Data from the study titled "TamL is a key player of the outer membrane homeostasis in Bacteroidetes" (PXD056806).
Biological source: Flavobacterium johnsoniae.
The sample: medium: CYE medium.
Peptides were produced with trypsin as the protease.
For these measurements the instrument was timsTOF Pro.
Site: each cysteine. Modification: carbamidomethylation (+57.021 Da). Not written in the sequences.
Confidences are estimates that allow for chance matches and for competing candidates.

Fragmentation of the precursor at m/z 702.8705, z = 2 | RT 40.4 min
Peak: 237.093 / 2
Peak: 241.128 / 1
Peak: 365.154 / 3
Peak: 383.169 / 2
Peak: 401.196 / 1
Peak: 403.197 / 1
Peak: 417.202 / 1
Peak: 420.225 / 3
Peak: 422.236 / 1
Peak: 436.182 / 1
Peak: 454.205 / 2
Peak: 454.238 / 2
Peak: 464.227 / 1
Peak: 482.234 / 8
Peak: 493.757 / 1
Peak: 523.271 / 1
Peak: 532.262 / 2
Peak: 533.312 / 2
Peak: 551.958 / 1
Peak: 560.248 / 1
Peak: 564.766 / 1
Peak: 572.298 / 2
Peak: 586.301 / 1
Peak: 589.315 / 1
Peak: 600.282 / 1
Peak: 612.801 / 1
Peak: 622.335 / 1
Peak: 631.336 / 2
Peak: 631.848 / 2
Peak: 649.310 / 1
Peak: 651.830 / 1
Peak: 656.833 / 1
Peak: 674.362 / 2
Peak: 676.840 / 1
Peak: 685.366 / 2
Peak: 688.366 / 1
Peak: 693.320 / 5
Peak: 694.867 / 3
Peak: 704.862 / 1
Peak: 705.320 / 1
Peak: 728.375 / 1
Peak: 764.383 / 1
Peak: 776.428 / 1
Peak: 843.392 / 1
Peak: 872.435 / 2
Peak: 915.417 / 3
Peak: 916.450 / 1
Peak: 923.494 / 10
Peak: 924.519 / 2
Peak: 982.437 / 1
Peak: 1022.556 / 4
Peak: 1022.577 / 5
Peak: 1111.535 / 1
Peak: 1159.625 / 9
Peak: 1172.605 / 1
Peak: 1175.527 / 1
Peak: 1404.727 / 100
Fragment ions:
420.225  y3
533.312  y4
776.428  y6
923.494  y7
1022.577  y8
1159.625  y9
674.362  y11^2
383.169  b4
482.234  b5
872.435  b8
586.301  b10^2
403.197  y3-NH3
622.335  y10-NH3^2
365.154  b4-H2O
464.227  b5-H2O
1404.727  p
Peptide: GSTHVFKDIWSK (high)
Chemical formula: C65H97N17O18 | Matched intensity: 69% | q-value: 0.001 | Source protein: L-glutamate gamma-semialdehyde dehydrogenase (SAMN05444388_101152, A0A1M5FX64) | Position in protein: 265-276 | Species: Flavobacterium johnsoniae | Observed mass: 1403.726 Da | Specificity: one end was not made by the enzyme